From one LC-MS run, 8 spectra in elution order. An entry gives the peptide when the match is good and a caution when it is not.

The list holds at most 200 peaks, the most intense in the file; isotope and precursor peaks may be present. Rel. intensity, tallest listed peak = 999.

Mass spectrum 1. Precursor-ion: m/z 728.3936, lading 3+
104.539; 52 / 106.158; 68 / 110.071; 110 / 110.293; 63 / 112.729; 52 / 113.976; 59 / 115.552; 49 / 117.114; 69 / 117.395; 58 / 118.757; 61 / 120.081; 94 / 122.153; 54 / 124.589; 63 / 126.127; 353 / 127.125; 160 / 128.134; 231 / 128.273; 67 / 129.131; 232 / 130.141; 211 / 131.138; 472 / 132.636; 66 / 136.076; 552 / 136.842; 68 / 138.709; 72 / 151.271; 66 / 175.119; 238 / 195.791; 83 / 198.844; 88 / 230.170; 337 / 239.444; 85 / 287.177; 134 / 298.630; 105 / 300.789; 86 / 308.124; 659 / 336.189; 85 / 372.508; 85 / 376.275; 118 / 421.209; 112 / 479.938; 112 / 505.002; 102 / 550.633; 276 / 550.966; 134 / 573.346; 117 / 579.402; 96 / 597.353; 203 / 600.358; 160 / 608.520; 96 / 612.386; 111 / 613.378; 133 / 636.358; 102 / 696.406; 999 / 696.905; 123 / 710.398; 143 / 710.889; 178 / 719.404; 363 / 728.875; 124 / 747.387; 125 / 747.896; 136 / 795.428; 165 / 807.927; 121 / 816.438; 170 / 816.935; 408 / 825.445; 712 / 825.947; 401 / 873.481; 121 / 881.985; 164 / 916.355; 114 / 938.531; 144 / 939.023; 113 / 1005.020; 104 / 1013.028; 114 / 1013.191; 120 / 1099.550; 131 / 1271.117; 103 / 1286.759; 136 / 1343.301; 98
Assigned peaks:
reporter ion 126.127
reporter ion 127.125
reporter ion 128.134
reporter ion 129.131
reporter ion 130.141
reporter ion 131.138
Imm-Y 136.076
y(1) 175.119
intact tag 230.170
y(4)^2 287.177
b(3) 308.124
b(4) 421.209
y(4) 573.346
y(10)-18^2 710.398
b(11)-18^2 710.889
y(10)^2 719.404
y(12)-18^2 816.438
y(12)-17^2 816.935
y(12)^2 825.445
y(12)^2 iso1 825.947
y(13)-17^2 873.481
y(13)^2 881.985
y(14)^2 938.531
Assignment: SGYLLPDTK[TMT6plex]AYGDRIER
Confidence: good, 90%
Elemental formula: C94[13C]4H156N25[15N]O30 | Protein's organism: Felis catus

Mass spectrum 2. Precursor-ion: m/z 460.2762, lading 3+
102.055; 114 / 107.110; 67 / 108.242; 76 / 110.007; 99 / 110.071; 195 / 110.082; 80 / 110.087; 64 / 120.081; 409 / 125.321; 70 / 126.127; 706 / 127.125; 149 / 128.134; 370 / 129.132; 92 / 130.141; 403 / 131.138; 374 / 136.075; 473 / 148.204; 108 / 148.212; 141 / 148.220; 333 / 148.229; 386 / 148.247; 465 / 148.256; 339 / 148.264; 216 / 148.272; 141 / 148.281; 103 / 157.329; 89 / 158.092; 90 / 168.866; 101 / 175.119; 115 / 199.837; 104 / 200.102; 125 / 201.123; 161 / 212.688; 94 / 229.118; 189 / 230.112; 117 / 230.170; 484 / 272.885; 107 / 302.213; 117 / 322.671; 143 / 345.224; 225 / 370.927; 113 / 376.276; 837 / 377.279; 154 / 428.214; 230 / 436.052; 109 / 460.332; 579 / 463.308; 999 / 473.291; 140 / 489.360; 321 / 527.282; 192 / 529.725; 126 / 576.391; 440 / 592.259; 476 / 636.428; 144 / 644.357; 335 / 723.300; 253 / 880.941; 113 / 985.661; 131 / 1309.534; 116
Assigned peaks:
Imm-E 102.055
reporter ion 126.127
reporter ion 127.125
reporter ion 128.134
reporter ion 129.132
reporter ion 130.141
reporter ion 131.138
Imm-Y 136.075
a(2) 201.123
b(2) 229.118
intact tag 230.170
y(1) 376.276
y(1) iso1 377.279
b(4) 428.214
y(2) 463.308
b(5) 527.282
y(3) 576.391
Assignment: VEAQVYILSK[TMT6plex]
Confidence: firm, 99%
Elemental formula: C61[13C]4H108N13[15N]O18 | Protein's organism: Felis catus

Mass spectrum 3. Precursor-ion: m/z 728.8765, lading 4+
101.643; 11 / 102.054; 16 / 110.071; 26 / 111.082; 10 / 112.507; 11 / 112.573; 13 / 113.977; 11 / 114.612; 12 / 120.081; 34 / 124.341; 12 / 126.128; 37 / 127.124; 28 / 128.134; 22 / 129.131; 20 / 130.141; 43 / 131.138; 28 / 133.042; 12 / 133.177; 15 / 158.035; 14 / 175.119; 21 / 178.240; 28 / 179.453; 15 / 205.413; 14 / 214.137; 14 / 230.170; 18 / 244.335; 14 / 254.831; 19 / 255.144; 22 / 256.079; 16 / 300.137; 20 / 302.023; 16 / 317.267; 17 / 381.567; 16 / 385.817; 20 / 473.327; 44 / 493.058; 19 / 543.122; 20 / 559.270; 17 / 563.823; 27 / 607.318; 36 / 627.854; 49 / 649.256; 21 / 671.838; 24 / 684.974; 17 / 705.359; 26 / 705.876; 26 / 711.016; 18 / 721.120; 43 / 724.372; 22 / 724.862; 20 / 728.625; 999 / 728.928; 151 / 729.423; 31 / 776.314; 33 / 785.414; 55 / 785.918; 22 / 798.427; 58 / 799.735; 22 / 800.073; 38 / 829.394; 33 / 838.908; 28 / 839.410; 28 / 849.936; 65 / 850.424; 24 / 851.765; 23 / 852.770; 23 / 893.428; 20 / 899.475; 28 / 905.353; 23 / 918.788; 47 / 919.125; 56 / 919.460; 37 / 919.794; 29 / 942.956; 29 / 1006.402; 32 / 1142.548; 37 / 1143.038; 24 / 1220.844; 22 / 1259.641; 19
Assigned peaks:
Imm-E 102.054
reporter ion 126.128
reporter ion 127.124
reporter ion 128.134
reporter ion 129.131
reporter ion 130.141
reporter ion 131.138
Imm-C(cam) 133.042
y(1) 175.119
intact tag 230.170
y(2)-17 255.144
b(8)^2 563.823
y(10)^2 607.318
b(9)^2 627.854
y(11)^2 671.838
b(15)^3 705.359
p-17^4 724.372
p^4 728.625
b(11)^2 785.414
b(11)^2 iso1 785.918
y(7) 798.427
b(17)^3 799.735
b(17)^3 iso1 800.073
y(13)^2 829.394
b(12)^2 849.936
y(21)^3 851.765
y(14)^2 893.428
b(13)^2 899.475
y(15)^2 942.956
y(19)^2 1142.548
Assignment: [TMT6plex]-EIRPNSTVQWEEVC[Carbamidomethyl]RPWVSGPR at M+1
Confidence: firm, 99%
Elemental formula: C125[13C]4H200N37[15N]O37S | Protein's organism: Felis catus

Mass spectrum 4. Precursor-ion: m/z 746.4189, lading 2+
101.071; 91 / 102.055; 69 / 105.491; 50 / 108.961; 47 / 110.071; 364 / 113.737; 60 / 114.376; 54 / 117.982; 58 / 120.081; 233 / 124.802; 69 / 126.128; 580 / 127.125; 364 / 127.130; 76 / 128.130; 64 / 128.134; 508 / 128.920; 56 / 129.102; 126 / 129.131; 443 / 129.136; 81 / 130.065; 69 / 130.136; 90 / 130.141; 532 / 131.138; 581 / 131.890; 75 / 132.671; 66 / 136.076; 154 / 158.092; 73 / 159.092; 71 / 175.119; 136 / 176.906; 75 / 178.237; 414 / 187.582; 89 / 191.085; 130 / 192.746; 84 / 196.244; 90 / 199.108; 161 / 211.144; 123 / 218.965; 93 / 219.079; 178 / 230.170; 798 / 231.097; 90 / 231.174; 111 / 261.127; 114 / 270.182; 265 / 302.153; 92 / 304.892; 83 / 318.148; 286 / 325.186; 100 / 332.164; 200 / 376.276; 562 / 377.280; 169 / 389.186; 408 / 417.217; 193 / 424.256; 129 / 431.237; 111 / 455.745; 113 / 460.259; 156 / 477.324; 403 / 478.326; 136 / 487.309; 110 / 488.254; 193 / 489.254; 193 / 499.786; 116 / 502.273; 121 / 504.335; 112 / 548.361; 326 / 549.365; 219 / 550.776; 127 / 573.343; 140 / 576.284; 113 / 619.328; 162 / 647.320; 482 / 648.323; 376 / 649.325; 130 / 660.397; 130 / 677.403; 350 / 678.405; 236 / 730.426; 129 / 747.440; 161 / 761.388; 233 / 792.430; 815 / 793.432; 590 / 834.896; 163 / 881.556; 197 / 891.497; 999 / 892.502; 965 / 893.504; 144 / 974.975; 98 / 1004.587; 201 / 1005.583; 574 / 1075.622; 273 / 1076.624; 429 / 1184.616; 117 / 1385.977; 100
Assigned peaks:
Imm-E 102.055
reporter ion 126.128
reporter ion 127.125
reporter ion 127.130
reporter ion 128.130
reporter ion 128.134
reporter ion 129.131
reporter ion 129.136
reporter ion 130.136
reporter ion 130.141
reporter ion 131.138
intact tag 230.170
intact tag iso1 231.174
b(3) 270.182
GLM[Oxidation] internal 318.148
LM[Oxidation]A internal 332.164
y(1) 376.276
y(1) iso1 377.280
GLM[Oxidation]A internal 389.186
b(4) 417.217
b(5)-64 424.256
a(5) 460.259
y(2) 477.324
y(2) iso1 478.326
b(5) 488.254
y(3) 548.361
y(3) iso1 549.365
y(4) 677.403
y(4) iso1 678.405
y(5) 792.430
y(5) iso1 793.432
y(6) 891.497
y(6) iso1 892.502
y(6) iso2 893.504
y(7) 1004.587
y(8) 1075.622
Assignment: VGLM[Oxidation]AIVDEATK[TMT6plex]
Confidence: firm, 99%
Elemental formula: C62[13C]4H115N14[15N]O21S | Protein's organism: Felis catus

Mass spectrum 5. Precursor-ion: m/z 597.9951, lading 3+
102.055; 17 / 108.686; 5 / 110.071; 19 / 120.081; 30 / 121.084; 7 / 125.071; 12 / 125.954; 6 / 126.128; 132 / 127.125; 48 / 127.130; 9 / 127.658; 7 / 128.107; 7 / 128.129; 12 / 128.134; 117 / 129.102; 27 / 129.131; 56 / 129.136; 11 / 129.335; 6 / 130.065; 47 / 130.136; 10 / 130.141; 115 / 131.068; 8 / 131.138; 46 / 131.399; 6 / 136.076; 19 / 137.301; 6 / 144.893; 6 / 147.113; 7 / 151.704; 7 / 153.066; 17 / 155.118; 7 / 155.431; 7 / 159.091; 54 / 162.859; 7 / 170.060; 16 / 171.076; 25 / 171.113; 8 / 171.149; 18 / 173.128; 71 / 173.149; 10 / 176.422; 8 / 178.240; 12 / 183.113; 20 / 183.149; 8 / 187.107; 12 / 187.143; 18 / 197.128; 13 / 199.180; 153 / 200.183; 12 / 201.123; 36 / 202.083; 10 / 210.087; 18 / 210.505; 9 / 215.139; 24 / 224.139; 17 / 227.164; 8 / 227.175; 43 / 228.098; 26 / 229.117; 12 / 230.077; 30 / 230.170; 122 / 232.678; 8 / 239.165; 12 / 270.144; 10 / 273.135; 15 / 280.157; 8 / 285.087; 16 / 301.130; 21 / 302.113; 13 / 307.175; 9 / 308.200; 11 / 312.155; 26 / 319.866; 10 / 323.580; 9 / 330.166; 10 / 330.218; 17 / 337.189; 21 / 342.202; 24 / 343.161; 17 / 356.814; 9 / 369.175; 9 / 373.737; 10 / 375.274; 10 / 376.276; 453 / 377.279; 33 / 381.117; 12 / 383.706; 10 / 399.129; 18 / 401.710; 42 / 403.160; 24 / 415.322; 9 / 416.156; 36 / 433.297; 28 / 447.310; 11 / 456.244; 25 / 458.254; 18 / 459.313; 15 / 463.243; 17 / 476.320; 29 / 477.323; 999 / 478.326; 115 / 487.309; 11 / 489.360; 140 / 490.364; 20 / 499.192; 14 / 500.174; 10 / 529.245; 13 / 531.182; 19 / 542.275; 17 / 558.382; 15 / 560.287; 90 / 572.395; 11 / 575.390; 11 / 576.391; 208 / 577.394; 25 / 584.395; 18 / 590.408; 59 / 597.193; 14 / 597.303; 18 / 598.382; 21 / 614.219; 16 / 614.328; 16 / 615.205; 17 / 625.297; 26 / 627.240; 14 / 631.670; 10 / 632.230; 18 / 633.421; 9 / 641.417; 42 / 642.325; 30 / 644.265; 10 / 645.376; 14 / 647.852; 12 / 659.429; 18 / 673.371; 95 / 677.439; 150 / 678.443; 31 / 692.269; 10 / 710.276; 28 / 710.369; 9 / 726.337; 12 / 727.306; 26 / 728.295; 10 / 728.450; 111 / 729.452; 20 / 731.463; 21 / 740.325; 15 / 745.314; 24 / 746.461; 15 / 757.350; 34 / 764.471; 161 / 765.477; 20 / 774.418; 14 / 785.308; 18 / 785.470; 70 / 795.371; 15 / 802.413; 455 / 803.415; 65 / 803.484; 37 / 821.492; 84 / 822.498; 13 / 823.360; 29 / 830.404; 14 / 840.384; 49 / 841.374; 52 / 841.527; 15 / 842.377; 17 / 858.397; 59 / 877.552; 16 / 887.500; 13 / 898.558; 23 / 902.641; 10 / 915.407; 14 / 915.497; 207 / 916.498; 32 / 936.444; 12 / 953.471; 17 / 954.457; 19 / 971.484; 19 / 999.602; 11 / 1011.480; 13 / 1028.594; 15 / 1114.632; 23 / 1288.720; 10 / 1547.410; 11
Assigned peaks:
reporter ion 126.128
reporter ion 127.125
reporter ion 127.130
reporter ion 128.129
reporter ion 128.134
reporter ion 129.131
reporter ion 129.136
reporter ion 130.136
reporter ion 130.141
reporter ion 131.138
Imm-W 159.091
LG internal 171.113
TV-28 internal 173.128
TV-18 internal 183.113
TL-28 internal 187.143
TL-18 internal 197.128
a(2) 199.180
a(2) iso1 200.183
TV internal 201.123
DN-28 internal 202.083
TL internal 215.139
b(2) 227.175
LD internal 229.117
DN internal 230.077
intact tag 230.170
y(2)^2 239.165
NW-28 internal 273.135
NW internal 301.130
WD internal 302.113
DTL-18 internal 312.155
DTL internal 330.166
y(4)-18^2 330.218
b(3) 342.202
LDN internal 343.161
y(5)-18^2 373.737
y(1) 376.276
y(1) iso1 377.279
WDT internal 403.160
DNW internal 416.156
b(4) 456.244
y(2)-18 459.313
y(2) 477.323
y(2) iso1 478.326
DNWD internal 531.182
y(3)-18 558.382
y(3) 576.391
y(3) iso1 577.394
a(5) 614.328
b(5)-17 625.297
b(5) 642.325
y(4)-18 659.429
y(4) 677.439
y(4) iso1 678.443
b(6)-17 740.325
y(5)-18 746.461
b(6) 757.350
y(5) 764.471
y(5) iso1 765.477
y(6)-18 803.484
y(6) 821.492
y(6) iso1 822.498
a(7) 830.404
b(7)-18 840.384
b(7)-17 841.374
b(7)-17 iso1 842.377
b(7) 858.397
b(8)-18 953.471
b(8)-17 954.457
b(8) 971.484
b(9)-17 1011.480
Assignment: LLDNWDTLGSTVTK[TMT6plex]
Confidence: firm, 99%
Elemental formula: C77[13C]4H131N18[15N]O26 | Protein's organism: Felis catus

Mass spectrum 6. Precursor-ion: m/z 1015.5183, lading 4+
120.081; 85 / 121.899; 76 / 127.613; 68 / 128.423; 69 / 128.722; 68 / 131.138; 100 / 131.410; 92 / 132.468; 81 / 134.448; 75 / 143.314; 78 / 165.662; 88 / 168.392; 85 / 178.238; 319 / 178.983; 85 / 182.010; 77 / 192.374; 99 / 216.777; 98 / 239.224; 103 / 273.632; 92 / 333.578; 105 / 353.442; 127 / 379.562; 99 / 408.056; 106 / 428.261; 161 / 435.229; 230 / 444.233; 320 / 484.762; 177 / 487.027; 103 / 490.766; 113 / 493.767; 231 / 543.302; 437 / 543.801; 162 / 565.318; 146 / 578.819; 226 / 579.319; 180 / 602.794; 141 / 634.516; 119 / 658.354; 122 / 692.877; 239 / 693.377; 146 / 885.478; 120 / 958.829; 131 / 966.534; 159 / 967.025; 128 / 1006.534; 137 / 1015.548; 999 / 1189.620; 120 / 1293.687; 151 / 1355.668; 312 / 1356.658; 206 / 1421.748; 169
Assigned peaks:
Imm-F 120.081
reporter ion 131.138
b(5)-18^2 435.229
b(5)^2 444.233
b(6)-18^2 484.762
b(6)^2 493.767
b(7)^2 543.302
b(7)^2 iso1 543.801
b(8)^2 578.819
b(8)^2 iso1 579.319
b(3) 658.354
b(10)^2 692.877
b(10)^2 iso1 693.377
y(12) 1355.668
Assignment: [TMT6plex]-YQHQTVVAIDLAGDETIQGSSLFPGHVQAYEEAVR at M+1
Confidence: tentative, 60%

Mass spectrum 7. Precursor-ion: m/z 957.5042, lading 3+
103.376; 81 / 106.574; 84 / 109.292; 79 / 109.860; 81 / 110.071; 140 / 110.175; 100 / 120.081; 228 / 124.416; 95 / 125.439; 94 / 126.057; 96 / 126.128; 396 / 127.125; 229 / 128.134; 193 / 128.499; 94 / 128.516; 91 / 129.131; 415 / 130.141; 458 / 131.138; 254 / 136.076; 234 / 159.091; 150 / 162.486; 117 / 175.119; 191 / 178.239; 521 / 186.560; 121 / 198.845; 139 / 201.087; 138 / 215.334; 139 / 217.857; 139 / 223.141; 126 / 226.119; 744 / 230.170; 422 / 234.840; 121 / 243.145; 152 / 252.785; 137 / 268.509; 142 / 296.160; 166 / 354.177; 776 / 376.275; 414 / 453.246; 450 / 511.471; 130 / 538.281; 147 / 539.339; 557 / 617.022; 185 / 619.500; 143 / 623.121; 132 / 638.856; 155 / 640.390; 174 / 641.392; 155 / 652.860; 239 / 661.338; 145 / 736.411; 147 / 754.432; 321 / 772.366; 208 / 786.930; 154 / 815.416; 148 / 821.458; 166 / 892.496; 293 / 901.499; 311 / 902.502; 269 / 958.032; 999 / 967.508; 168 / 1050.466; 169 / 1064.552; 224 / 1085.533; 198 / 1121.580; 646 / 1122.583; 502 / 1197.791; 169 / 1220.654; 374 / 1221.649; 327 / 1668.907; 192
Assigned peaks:
Imm-F 120.081
reporter ion 126.128
reporter ion 127.125
reporter ion 128.134
reporter ion 129.131
reporter ion 130.141
reporter ion 131.138
Imm-Y 136.076
b(2) 201.087
intact tag 230.170
b(3)-18 296.160
PQQ internal 354.177
y(1) 376.275
PQQV internal 453.246
y(2) 539.339
y(3) 640.390
y(4)-18 736.411
y(4) 754.432
b(7) 772.366
y(5) 901.499
y(5) iso1 902.502
y(6) 1064.552
b(10) 1085.533
y(7) 1121.580
y(7) iso1 1122.583
y(8) 1220.654
y(8) iso1 1221.649
Assignment: EALAQC[Carbamidomethyl]VLAEIPQQVVGYFNTYK[TMT6plex]
Confidence: firm, 99%
Elemental formula: C128[13C]4H205N30[15N]O38S | Protein's organism: Felis catus

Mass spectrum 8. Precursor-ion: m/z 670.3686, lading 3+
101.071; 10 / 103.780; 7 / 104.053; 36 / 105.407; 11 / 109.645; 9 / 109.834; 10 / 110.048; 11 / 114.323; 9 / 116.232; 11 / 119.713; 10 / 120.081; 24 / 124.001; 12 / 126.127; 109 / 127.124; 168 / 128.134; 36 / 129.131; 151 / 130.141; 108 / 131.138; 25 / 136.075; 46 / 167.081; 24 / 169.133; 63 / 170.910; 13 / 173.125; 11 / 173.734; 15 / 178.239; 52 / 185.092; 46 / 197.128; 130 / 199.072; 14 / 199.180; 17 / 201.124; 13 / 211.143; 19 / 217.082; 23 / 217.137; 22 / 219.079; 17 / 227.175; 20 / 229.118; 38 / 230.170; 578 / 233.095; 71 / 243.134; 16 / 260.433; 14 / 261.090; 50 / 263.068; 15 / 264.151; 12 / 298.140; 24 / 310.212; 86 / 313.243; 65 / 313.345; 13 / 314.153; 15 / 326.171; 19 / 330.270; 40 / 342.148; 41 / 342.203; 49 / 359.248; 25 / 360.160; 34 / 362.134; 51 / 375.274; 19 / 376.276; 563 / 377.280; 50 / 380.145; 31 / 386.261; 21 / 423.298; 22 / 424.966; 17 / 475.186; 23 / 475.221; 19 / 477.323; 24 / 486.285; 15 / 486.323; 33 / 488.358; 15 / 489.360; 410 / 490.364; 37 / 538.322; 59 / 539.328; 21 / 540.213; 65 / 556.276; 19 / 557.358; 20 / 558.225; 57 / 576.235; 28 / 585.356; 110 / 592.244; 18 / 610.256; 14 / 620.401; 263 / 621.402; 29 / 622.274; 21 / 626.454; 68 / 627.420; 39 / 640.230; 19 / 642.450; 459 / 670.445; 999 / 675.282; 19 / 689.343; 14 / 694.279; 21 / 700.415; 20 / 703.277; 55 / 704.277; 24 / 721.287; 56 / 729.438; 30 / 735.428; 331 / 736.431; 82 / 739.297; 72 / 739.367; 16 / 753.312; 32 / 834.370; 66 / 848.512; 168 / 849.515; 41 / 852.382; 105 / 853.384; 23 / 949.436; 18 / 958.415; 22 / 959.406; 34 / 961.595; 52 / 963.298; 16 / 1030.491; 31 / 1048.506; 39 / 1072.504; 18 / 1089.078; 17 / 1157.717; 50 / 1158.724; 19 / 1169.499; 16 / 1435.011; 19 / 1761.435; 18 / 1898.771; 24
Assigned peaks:
Imm-M 104.053
reporter ion 126.127
reporter ion 127.124
reporter ion 128.134
reporter ion 129.131
reporter ion 130.141
reporter ion 131.138
Imm-Y 136.075
PV-28 internal 169.133
PV internal 197.128
DT-18 internal 199.072
IL-28 internal 199.180
LD-28 internal 201.124
LP internal 211.143
DT internal 217.082
IL internal 227.175
LD internal 229.118
intact tag 230.170
a(2) 233.095
b(2) 261.090
LPV internal 310.212
b(3)-18 342.148
ILD internal 342.203
y(1)-17 359.248
b(3) 360.160
DTY-18 internal 362.134
y(1) 376.276
y(1) iso1 377.280
DTY internal 380.145
LPVI internal 423.298
b(4) 475.186
y(2) 489.360
y(2) iso1 490.364
PVILD internal 538.322
PVILD internal iso1 539.328
b(5)-18 558.225
b(5) 576.235
y(3) 620.401
y(3) iso1 621.402
b(6)-18 721.287
y(4) 735.428
y(4) iso1 736.431
b(6) 739.297
b(7)-18 834.370
y(5) 848.512
y(5) iso1 849.515
b(7) 852.382
b(7) iso1 853.384
b(8) 949.436
y(6) 961.595
b(9)-18 1030.491
b(9) 1048.506
y(8) 1157.717
y(8) iso1 1158.724
Assignment: EMVDTYLPVILDMIK[TMT6plex]
Confidence: firm, 99%
Elemental formula: C89[13C]4H154N17[15N]O26S2 | Protein's organism: Felis catus

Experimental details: Biological source: Felis catus. Recorded for this sample: material: kidney medulla. The proteins had been digested by trypsin. The instrument used was Orbitrap Fusion Lumos.